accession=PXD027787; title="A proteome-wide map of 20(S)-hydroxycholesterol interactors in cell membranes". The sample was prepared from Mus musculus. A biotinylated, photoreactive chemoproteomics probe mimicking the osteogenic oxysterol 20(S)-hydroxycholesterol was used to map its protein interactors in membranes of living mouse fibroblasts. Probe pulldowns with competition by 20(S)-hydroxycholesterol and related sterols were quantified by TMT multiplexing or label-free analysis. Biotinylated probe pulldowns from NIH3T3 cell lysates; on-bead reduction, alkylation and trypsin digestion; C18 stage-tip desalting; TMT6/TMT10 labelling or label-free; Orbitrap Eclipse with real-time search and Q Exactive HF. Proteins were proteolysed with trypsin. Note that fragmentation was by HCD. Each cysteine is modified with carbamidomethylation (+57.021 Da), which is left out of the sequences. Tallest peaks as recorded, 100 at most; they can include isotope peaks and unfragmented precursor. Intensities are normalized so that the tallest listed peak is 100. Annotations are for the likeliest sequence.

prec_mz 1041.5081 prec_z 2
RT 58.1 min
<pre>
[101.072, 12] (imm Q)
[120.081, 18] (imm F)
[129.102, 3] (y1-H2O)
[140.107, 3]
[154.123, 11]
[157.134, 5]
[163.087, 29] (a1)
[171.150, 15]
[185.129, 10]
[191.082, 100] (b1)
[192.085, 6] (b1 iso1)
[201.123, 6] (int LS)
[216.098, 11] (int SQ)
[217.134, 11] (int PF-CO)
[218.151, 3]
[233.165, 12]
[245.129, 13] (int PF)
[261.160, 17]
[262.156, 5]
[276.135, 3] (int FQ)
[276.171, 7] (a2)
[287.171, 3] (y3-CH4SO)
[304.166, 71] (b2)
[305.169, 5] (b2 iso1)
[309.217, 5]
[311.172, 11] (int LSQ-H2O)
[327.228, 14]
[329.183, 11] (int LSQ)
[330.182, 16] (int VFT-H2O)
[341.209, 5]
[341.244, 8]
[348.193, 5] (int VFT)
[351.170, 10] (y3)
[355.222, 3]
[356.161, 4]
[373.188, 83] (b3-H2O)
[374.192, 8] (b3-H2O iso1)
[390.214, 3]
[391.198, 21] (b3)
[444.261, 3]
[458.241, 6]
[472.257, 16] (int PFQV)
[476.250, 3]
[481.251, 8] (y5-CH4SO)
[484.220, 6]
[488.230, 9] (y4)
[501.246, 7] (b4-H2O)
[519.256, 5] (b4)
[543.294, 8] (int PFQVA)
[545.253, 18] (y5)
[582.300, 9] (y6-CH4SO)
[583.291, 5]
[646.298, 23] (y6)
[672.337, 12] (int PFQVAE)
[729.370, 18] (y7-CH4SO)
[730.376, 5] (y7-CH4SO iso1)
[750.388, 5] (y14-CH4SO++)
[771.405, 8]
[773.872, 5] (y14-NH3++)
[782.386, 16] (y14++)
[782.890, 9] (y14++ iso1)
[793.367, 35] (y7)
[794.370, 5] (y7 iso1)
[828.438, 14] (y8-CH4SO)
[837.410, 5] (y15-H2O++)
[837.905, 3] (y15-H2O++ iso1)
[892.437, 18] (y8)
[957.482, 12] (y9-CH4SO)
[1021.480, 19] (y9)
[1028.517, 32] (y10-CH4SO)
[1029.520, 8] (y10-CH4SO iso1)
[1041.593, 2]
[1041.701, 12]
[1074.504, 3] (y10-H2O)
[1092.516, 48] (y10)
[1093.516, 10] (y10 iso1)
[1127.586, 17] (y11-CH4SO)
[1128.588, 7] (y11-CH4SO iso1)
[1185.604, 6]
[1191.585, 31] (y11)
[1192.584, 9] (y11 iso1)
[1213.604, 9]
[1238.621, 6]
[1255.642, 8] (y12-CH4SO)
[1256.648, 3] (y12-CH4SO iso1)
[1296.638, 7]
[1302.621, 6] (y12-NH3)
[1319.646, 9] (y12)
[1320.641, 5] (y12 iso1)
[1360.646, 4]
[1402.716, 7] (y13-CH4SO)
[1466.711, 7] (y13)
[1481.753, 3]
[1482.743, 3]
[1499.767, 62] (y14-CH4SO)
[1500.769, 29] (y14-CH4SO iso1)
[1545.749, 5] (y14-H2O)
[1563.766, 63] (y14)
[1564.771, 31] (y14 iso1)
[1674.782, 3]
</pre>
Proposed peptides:
1) [Carbamyl]-FLSQPFQVAEVFTGHM[Oxidation]GK | 0.90
Calculated mass: 2081.0040 Da | Bond coverage: 15 of 17 | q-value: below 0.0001 | Order not fixed by the main ion series: M16-K18